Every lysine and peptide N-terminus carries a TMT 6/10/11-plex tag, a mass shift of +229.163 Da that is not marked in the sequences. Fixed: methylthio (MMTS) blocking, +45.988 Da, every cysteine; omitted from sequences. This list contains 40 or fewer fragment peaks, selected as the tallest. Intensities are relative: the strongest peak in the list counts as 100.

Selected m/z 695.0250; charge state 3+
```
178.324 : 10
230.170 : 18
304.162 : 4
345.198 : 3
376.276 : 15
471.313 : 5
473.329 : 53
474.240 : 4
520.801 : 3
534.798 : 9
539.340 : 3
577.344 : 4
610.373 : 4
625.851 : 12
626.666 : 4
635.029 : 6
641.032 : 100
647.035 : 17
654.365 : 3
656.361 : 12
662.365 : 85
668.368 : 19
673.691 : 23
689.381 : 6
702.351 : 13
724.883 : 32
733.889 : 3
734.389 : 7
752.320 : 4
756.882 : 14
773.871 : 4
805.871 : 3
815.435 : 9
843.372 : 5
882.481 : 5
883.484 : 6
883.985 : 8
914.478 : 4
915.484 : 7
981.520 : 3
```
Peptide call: DEVELPRIS(+79.97)M(+15.99)DPK [0.99]
Chemical formula: C81[13C]8H150N19[15N]2O31PS
Protein match: Titin (Ttn, A2ASS6)
Neutral mass: 2082.053 Da
Residues the ladder does not order: V3-E4, P6-R7, I8-D11
Fragment assignments: 662.37 precursor-H3PO4+++, 473.33 y2, 673.69 precursor-CH4SO+++, 230.17 intact tag, 376.28 y1, 756.88 b11-H3PO4++, 702.35 b4, 625.85 b9-H3PO4++, 815.44 b5, 534.80 b7++, 474.24 b2, 345.20 b1, 805.87 b11++

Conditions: The sample was sourced from Mus musculus. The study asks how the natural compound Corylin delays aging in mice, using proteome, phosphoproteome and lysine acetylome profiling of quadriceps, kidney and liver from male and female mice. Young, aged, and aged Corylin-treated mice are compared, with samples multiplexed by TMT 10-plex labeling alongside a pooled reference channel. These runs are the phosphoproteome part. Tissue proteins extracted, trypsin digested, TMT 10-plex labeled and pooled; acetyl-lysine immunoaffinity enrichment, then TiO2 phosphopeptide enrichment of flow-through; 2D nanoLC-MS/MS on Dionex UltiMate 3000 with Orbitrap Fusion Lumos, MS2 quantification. Digestion protease: trypsin. What were the spectra measured on? Orbitrap Fusion Lumos.